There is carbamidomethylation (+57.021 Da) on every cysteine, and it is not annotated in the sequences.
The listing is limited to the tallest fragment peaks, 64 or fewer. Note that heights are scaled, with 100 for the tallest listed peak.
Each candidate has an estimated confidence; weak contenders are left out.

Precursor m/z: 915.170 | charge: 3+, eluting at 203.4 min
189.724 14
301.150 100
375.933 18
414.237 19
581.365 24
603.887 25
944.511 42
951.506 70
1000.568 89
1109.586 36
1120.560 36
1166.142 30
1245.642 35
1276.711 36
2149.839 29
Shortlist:
  NSVIISDLPSLAEQYLPFHAFLLR	0.60
  none of these	0.40
Assignments: 301.150 is b3 | 414.237 is b4 | 951.506 is y16(2+) | 1000.568 is y8 | 1276.711 is y10

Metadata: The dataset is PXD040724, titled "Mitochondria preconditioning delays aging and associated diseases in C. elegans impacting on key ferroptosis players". The sample derives from Caenorhabditis elegans. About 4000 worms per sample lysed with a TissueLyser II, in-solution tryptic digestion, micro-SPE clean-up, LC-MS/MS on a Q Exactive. Conditions of this sample: material: whole worms; extract: tryptic digest of worm lysate. Protease for the digest: trypsin. Mass spectrometer: Q Exactive.